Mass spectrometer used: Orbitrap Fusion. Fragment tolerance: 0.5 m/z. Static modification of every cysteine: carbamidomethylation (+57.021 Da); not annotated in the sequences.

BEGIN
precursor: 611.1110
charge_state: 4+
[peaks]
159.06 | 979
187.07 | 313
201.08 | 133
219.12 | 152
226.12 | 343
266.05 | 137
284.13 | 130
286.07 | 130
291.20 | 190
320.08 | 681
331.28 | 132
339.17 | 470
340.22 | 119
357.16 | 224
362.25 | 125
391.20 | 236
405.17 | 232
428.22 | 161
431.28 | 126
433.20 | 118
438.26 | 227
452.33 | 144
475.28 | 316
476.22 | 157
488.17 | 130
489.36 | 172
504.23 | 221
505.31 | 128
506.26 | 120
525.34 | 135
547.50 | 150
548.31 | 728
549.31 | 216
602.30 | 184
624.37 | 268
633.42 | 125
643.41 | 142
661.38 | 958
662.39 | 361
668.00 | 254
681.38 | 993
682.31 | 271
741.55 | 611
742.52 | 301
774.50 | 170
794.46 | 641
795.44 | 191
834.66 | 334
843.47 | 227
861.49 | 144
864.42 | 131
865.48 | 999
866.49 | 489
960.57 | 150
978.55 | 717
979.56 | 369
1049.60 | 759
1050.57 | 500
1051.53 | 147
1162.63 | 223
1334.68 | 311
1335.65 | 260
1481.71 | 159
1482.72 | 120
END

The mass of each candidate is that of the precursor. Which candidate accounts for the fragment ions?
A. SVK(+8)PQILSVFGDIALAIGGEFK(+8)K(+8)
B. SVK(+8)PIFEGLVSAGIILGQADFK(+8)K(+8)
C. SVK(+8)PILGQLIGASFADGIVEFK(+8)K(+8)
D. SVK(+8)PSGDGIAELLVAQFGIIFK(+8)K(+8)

Answer: A, SVK(+8)PQILSVFGDIALAIGGEFK(+8)K(+8). b and y ions matched in the spectrum: 26 for A, 10 for B, 5 for C and 7 for D.

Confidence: confident, 99%
Interpreted peaks: y8 865.48, y6 681.38, a2 159.06, b6 661.38, y10 1049.60, b5 548.31, y9 978.55, y7 794.46, y14^2+ 741.55, y10 isotope 1050.57, y8 isotope 866.49, y9 isotope 979.56, b6 isotope 662.39, y16^2+ 834.66, b2 187.07, y13 1334.68, y6 isotope 682.31, y5 624.37, y13 isotope 1335.65, y13^2+ 668.00, y3 438.26, b8-H2O 843.47, y11 1162.63, y7 isotope 795.44, y2 291.20, b7 774.50, y14 1481.71, b9 960.57, b8 861.49, b6-H2O 643.41, y10^2+ 525.34, b6^2+ 331.28, y4^2+ 284.13, b8^2+ 431.28, a6 633.42, y14 isotope 1482.72, y8^2+ 433.20